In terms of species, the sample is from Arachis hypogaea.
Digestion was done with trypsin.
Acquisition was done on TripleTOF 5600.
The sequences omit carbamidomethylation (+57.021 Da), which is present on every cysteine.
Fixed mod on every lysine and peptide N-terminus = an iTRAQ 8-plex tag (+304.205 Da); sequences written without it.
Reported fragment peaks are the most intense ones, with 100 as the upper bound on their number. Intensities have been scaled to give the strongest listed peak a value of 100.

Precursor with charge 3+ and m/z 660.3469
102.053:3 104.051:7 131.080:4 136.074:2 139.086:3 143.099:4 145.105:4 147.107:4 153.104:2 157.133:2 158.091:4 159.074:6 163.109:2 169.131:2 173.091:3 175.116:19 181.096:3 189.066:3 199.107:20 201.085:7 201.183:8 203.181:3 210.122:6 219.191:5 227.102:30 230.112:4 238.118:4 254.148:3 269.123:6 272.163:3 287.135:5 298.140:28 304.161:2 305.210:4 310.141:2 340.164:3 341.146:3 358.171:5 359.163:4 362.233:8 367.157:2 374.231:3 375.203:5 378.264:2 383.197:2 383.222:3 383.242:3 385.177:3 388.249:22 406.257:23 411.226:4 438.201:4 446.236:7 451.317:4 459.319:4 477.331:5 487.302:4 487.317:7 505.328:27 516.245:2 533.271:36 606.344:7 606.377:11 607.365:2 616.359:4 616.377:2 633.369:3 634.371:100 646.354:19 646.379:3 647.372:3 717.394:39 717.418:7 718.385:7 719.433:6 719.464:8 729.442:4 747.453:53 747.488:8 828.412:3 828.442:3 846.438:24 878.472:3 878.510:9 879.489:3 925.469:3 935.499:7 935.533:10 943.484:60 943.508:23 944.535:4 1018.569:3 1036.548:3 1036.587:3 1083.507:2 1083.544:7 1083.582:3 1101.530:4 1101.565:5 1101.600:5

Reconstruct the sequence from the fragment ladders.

Precursor m/z 660.3469 at 3+ works out to 1978.019 Da neutral mass.

The y ions, taken from the C-terminus, build up from water plus a proton (19.018):
y1 175.116: +156.098 = R
y2 304.161: +129.045 = E
y3 375.203: +71.042 = A
y4 446.236: +71.033 = A
y5 533.271: +87.035 = S
y6 646.354: +113.083 = L/I
y7 717.394: +71.040 = A
y8 846.438: +129.044 = E
y9 943.484: +97.046 = P
y11 1101.565: +158.081 = possibly A + S, or G + T (order not shown)
Delta mass, final y ion to intact peptide (MH+): 877.46 = an unresolved gap

The b ladder begins at 1.007 (a proton) and is read from the N-terminus:
b1 406.257: +405.250 = T with the terminal +304.21
b2 505.328: +99.071 = V
b3 634.371: +129.043 = E
b4 747.453: +113.082 = L/I
b5 878.510: +131.057 = M
b6 935.533: +57.023 = G

Given the precursor mass, the b ion at 935.533 and the y ion at 943.484 break bonds that are 101.02 apart: T

Spectrum assigned to TVELMGTPEAISAAER (calc. 1978.035 Da). Telling L from I takes more than these masses.

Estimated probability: 99%
Annotated peaks: y1 (175.12), y2 (304.16), y3 (375.20), y4 (446.24), y5 (533.27), y6 (646.35), y7 (717.39), y8 (846.44), y9 (943.48), y11 (1101.57), b1 (406.26), b2 (505.33), b3 (634.37), b4 (747.45), b5 (878.51), b6 (935.53), b7 (1036.55), y1-17 (158.09), y2-17 (287.14), y3-17 (358.17), y5-17 (516.25), y8-18 (828.41), y9-18 (925.47), y11-18 (1083.54), b2-18 (487.32), b3-18 (616.36), b4-18 (729.44), b7-18 (1018.57), a1 (378.26), a2 (477.33), a3 (606.38), a4 (719.46), int. EA-28 (173.09), int. TP-18 (181.10), int. TP (199.11), int. EA (201.09), int. PE (227.10), int. SAA (230.11), int. AIS-18 (254.15), int. AIS (272.16), int. PEA (298.14), int. PEAI (411.23), imm. E (102.05), imm. M (104.05), intact tag (305.21)